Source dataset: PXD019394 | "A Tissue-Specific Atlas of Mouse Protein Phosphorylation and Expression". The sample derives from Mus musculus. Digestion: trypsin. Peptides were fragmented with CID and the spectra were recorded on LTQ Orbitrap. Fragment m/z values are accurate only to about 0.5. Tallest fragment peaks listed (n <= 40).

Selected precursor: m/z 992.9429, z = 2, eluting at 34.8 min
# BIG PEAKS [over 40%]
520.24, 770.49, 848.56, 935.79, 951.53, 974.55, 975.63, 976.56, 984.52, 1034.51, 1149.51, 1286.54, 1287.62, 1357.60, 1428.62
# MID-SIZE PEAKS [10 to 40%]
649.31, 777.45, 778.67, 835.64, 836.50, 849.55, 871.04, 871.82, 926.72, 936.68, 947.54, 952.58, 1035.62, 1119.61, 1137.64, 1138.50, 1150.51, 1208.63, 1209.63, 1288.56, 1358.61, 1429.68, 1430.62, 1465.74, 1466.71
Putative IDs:
1) N(+0.98)EAIQAAHDSVAQEGQC(+57.02)R (90%)
Chemical formula: C78H125N27O32S; Calculated mass: 1983.8705 Da; Mass error: +0.4 ppm; Share of listed intensity explained: 74%; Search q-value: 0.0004; From protein: Ubiquitin carboxyl-terminal hydrolase isozyme L1 (Uchl1, Q9R0P9); Residues: 136-153; Protein's organism: Mus musculus; Observed mass: 1983.871 Da
Peak assignments:
520.24  y4
649.31  y5 +E
777.45  y6 +Q
848.56  y7 +A
947.54  y8 +V
1034.51  y9 +S
1149.51  y10 +D
1286.54  y11 +H
1357.60  y12 +A
1428.62  y13 +A
835.64  y15++ +IQ
871.04  y16++ +A
935.79  y17++ +E
836.50  b8
951.53  b9 +D
1137.64  b11 +SV
1208.63  b12 +A
1465.74  b14 +QE
926.72  y17-H2O++
1119.61  b11-H2O
849.55  y7 isotope
952.58  b9 isotope
1035.62  y9 isotope
1138.50  b11 isotope
1150.51  y10 isotope
1209.63  b12 isotope
1287.62  y11 isotope
1358.61  y12 isotope
1429.68  y13 isotope
1466.71  b14 isotope